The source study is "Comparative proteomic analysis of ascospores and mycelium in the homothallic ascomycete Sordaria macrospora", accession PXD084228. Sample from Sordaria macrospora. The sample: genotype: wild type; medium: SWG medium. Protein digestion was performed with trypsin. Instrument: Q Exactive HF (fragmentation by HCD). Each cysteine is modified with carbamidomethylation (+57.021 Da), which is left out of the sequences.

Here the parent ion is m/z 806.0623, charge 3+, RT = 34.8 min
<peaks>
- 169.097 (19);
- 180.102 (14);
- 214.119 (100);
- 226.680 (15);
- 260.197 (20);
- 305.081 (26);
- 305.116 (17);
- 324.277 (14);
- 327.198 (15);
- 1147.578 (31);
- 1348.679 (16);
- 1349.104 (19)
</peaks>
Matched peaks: 214.119 b2 | 260.197 y2 | 327.198 b3 | 1147.578 y11
Sequence: VNLM[Oxidation]DASGAEHKAEDDTATAILK
Chance of being right: 0.60
Observed mass: 2415.165 Da